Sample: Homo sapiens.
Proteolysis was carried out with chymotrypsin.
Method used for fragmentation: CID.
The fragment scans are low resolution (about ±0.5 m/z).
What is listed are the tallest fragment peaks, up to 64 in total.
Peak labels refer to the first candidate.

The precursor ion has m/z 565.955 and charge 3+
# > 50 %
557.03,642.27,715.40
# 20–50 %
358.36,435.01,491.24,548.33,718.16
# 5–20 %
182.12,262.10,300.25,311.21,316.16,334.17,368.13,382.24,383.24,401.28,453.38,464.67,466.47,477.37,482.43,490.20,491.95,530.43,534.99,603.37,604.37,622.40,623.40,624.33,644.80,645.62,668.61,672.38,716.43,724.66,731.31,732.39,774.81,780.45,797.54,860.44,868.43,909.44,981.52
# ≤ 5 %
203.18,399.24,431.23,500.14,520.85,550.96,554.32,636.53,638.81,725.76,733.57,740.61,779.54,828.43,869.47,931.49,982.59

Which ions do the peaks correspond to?
mz,ion
262.10,b2
358.36,y6++
399.24,b7++
435.01,b8++
482.43,b9-H2O++
491.24,b9++
668.61,y12++
715.40,y6
716.43,y6 M+1
718.16,y13++
724.66,b13++
797.54,b7
828.43,y7
868.43,b8
869.47,b8 M+1
981.52,b9
982.59,b9 M+1

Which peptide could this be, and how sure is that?
TC(cam)VVAHEALPNRVTE 99%

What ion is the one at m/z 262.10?
The signal at m/z 262.10 is annotated b2: the first 2 residues (TC), charge 1+.

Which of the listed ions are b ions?
b2, b7, b8, b9 and b13.

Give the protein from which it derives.
Immunoglobulin heavy constant mu (IGHM, P01871), residues 412 to 426 (other genes whose proteins hold it: 1).

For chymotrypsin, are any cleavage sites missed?
Count: 0.